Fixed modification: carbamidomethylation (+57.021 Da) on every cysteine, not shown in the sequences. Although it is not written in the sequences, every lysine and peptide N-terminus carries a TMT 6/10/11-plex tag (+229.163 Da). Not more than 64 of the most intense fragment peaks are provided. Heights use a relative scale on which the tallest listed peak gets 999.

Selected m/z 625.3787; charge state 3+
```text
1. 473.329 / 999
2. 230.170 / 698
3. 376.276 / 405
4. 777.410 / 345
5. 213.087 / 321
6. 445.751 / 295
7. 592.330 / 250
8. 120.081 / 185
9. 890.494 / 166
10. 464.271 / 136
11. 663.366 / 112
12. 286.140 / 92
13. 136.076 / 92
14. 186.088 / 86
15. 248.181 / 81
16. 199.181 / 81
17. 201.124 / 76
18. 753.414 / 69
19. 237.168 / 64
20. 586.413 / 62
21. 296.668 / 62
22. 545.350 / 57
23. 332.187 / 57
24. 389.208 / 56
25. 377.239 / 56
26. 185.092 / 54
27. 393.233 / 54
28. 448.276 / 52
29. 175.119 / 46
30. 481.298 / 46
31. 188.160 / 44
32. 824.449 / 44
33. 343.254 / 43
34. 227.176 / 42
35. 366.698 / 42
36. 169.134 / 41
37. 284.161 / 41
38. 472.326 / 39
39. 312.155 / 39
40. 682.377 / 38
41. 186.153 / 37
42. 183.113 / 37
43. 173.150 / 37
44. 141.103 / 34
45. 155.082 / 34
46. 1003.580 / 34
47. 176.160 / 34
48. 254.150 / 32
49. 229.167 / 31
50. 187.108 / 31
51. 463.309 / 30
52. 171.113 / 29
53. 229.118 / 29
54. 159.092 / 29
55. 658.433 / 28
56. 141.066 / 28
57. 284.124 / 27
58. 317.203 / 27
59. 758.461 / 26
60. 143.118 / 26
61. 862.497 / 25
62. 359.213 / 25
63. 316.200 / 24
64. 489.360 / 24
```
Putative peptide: YAQANLLLGDIPK, 0.99
PTMs: only the fixed ones | Formula: C81[13C]8H146N18[15N]2O23 | Monoisotopic mass: 1873.1079 Da | Intensity explained: 63% | Backbone bonds with an ion: 11 of 12 | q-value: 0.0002 | Residues whose order the peaks leave open: G9-D10
Identified fragments:
136.076: imm Y
143.118: int LG-CO
171.113: int LG
186.088: int AN
199.181: int LL-CO
201.124: int DI-CO
227.176: int LL
229.118: int DI
230.170: whole tag
237.168: y2++
286.140: int LGD
376.276: y1+
393.233: b1+
464.271: b2+
473.329: y2+
586.413: y3+
592.330: b3+
663.366: b4+
758.461: y5+
777.410: b5+
862.497: a6+
890.494: b6+
1003.580: b7+

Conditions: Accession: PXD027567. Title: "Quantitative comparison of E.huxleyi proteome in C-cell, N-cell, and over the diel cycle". Origin (species): Emiliania huxleyi. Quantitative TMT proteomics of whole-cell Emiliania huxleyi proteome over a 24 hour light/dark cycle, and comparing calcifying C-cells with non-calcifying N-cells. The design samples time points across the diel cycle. Enzyme: trypsin. These are HCD spectra acquired on Q Exactive HF.